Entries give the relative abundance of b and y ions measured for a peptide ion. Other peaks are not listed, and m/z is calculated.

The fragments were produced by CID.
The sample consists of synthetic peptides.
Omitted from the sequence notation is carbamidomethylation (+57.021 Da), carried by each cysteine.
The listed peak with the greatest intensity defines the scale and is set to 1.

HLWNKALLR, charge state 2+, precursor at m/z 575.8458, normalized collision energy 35
m=1013.625 i=0.09 = y8
m=976.573 i=0.07 = b8
m=900.541 i=1.00 = y7
m=863.489 i=0.02 = b7
m=714.462 i=0.21 = y6
m=679.367 i=0.03 = b5
m=600.419 i=0.04 = y5
m=551.273 i=0.06 = b4
m=507.316 i=0.27 = y8++
m=488.790 i=0.30 = b8++
m=472.324 i=0.10 = y4
m=450.774 i=0.03 = y7++
m=437.230 i=0.07 = b3
m=401.287 i=0.08 = y3
m=375.706 i=0.03 = b6++
m=357.735 i=0.02 = y6++
m=288.203 i=0.03 = y2
m=251.150 i=0.34 = b2
m=175.119 i=0.06 = y1

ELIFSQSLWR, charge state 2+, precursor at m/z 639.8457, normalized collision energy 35
m=1149.641 i=0.03 = y9
m=1104.572 i=0.08 = b9
m=1036.557 i=0.44 = y8
m=923.473 i=1.00 = y7
m=918.493 i=0.10 = b8
m=805.409 i=0.06 = b7
m=776.405 i=0.79 = y6
m=718.377 i=0.10 = b6
m=689.373 i=0.30 = y5
m=590.318 i=0.08 = b5
m=575.324 i=0.08 = y9++
m=561.314 i=0.51 = y4
m=518.782 i=0.27 = y8++
m=503.286 i=0.13 = b4
m=474.282 i=0.22 = y3
m=462.240 i=0.14 = y7++
m=361.198 i=0.59 = y2
m=356.218 i=0.17 = b3
m=345.190 i=0.02 = y5++
m=243.134 i=0.25 = b2

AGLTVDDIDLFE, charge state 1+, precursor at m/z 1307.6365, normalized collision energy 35
m=1179.578 i=0.01 = y10
m=1160.583 i=1.00 = b11
m=1066.494 i=0.04 = y9
m=1013.515 i=0.58 = b10
m=965.446 i=0.02 = y8
m=900.431 i=0.44 = b9
m=866.378 i=0.05 = y7
m=785.404 i=0.20 = b8
m=751.351 i=0.05 = y6
m=672.320 i=0.09 = b7
m=636.324 i=0.12 = y5
m=557.293 i=0.05 = b6
m=523.240 i=0.02 = y4
m=442.266 i=0.02 = b5

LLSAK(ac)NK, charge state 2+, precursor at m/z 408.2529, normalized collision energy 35
m=702.414 i=0.03 = y6
m=589.330 i=1.00 = y5
m=555.350 i=0.02 = b5
m=502.298 i=0.04 = y4
m=431.261 i=0.03 = y3
m=385.245 i=0.01 = b4
m=351.711 i=0.01 = y6++
m=314.207 i=0.03 = b3
m=295.169 i=0.01 = y5++
m=261.156 i=0.01 = y2
m=227.175 i=0.32 = b2

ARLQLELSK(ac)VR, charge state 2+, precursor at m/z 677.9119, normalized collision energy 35
m=1180.705 i=0.56 = b10
m=1127.678 i=0.80 = y9
m=1081.636 i=0.44 = b9
m=1014.594 i=0.37 = y8
m=911.531 i=0.22 = b8
m=886.536 i=0.75 = y7
m=824.499 i=0.33 = b7
m=773.452 i=0.70 = y6
m=711.415 i=0.66 = b6
m=644.409 i=1.00 = y5
m=642.393 i=0.08 = y10++
m=590.856 i=0.02 = b10++
m=582.372 i=0.13 = b5
m=564.343 i=0.04 = y9++
m=541.322 i=0.03 = b9++
m=531.325 i=0.35 = y4
m=469.288 i=0.10 = b4
m=456.269 i=0.01 = b8++
m=444.293 i=0.12 = y3
m=443.771 i=0.03 = y7++
m=356.211 i=0.02 = b6++
m=341.230 i=0.07 = b3
m=274.187 i=0.05 = y2
m=228.146 i=0.10 = b2

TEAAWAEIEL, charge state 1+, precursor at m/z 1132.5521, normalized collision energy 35
m=1031.504 i=0.02 = y9
m=1001.457 i=1.00 = b9
m=902.462 i=0.04 = y8
m=872.415 i=0.96 = b8
m=831.425 i=0.03 = y7
m=760.388 i=0.07 = y6
m=759.331 i=0.26 = b7
m=630.288 i=0.09 = b6
m=574.308 i=0.03 = y5
m=559.251 i=0.07 = b5

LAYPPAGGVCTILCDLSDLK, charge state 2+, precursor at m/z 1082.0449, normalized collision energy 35
m=1718.845 i=0.02 = y16
m=1550.755 i=0.02 = y14
m=1493.734 i=0.01 = y13
m=1337.644 i=0.02 = y11
m=1200.608 i=0.01 = b12
m=1177.613 i=0.01 = y10
m=989.984 i=0.20 = y18++
m=963.482 i=0.02 = y8
m=908.453 i=1.00 = y17++
m=859.926 i=0.02 = y16++
m=850.398 i=0.02 = y7
m=826.446 i=0.01 = b9
m=575.340 i=0.01 = y5

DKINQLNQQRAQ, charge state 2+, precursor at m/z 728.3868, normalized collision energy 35
m=1212.644 i=0.27 = y10
m=1099.560 i=0.47 = y9
m=1082.559 i=0.07 = b9
m=985.517 i=0.23 = y8
m=857.459 i=0.52 = y7
m=826.442 i=0.10 = b7
m=744.375 i=0.83 = y6
m=712.399 i=0.47 = b6
m=670.873 i=1.00 = y11++
m=655.352 i=0.83 = b11++
m=630.332 i=0.41 = y5
m=619.834 i=0.43 = b10++
m=606.826 i=0.05 = y10++
m=599.315 i=0.43 = b5
m=550.284 i=0.11 = y9++
m=502.273 i=0.24 = y4
m=471.256 i=0.18 = b4
m=374.215 i=0.19 = y3
m=357.213 i=0.06 = b3
m=244.129 i=0.08 = b2

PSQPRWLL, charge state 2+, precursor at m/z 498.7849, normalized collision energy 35
m=899.510 i=0.15 = y7
m=865.468 i=0.15 = b7
m=812.478 i=0.32 = y6
m=752.384 i=0.11 = b6
m=684.419 i=1.00 = y5
m=587.366 i=0.02 = y4
m=566.305 i=0.10 = b5
m=450.259 i=0.10 = y7++
m=433.238 i=0.46 = b7++
m=410.203 i=0.11 = b4
m=406.742 i=0.03 = y6++
m=376.696 i=0.09 = b6++
m=313.151 i=0.24 = b3
m=245.186 i=0.10 = y2
m=185.092 i=0.10 = b2

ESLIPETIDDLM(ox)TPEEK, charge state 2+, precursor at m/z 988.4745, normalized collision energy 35
m=1533.699 i=1.00 = y13
m=1474.698 i=0.04 = b13
m=1436.646 i=0.01 = y12
m=1373.651 i=0.03 = b12
m=1307.604 i=0.07 = y11
m=1226.615 i=0.02 = b11
m=1206.556 i=0.06 = y10
m=1113.531 i=0.02 = b10
m=1093.472 i=0.16 = y9
m=978.445 i=0.03 = y8
m=923.953 i=0.02 = y16++
m=883.477 i=0.04 = b8
m=880.437 i=0.01 = y15++
m=863.418 i=0.04 = y7
m=823.895 i=0.12 = y14++
m=770.393 i=0.02 = b7
m=767.353 i=0.99 = y13++
m=750.334 i=0.04 = y6
m=603.298 i=0.04 = y5
m=502.251 i=0.08 = y4
m=443.250 i=0.09 = b4
m=330.166 i=0.05 = b3

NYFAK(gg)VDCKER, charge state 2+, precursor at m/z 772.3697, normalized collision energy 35
m=1369.620 i=0.06 = b10
m=1266.626 i=0.12 = y9
m=1240.578 i=0.03 = b9
m=1119.557 i=0.30 = y8
m=1112.483 i=0.02 = b8
m=1048.520 i=0.24 = y7
m=952.452 i=0.16 = b7
m=837.425 i=0.08 = b6
m=806.383 i=0.43 = y6
m=738.357 i=0.11 = b5
m=715.348 i=0.48 = y10++
m=707.314 i=0.48 = y5
m=685.314 i=0.02 = b10++
m=633.817 i=1.00 = y9++
m=620.793 i=0.02 = b9++
m=592.287 i=0.50 = y4
m=560.282 i=0.17 = y8++
m=556.745 i=0.01 = b8++
m=524.764 i=0.13 = y7++
m=496.219 i=0.04 = b4
m=432.257 i=0.04 = y3
m=425.182 i=0.26 = b3
m=369.682 i=0.01 = b5++
m=304.162 i=0.04 = y2
m=278.114 i=0.07 = b2

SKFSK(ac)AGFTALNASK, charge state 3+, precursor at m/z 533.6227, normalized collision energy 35
m=908.484 i=0.03 = y9
m=895.467 i=0.06 = b8
m=851.462 i=0.04 = y8
m=756.414 i=0.01 = y14++
m=748.399 i=0.05 = b7
m=726.878 i=0.04 = b14++
m=704.394 i=0.21 = y7
m=692.367 i=0.19 = y13++
m=691.377 i=0.09 = b6
m=683.362 i=1.00 = b13++
m=647.843 i=0.03 = b12++
m=620.340 i=0.04 = b5
m=618.833 i=0.02 = y12++
m=603.346 i=0.24 = y6
m=590.822 i=0.26 = b11++
m=575.317 i=0.02 = y11++
m=498.761 i=0.35 = b9++
m=490.264 i=0.09 = y10++
m=454.745 i=0.05 = y9++
m=450.235 i=0.02 = b4
m=448.237 i=0.17 = b8++
m=426.235 i=0.06 = y8++
m=419.225 i=0.15 = y4
m=374.703 i=0.07 = b7++
m=363.203 i=0.01 = b3
m=352.701 i=0.13 = y7++
m=346.192 i=0.07 = b6++
m=310.674 i=0.01 = b5++
m=305.182 i=0.05 = y3
m=302.177 i=0.02 = y6++
m=234.145 i=0.04 = y2
m=216.134 i=0.10 = b2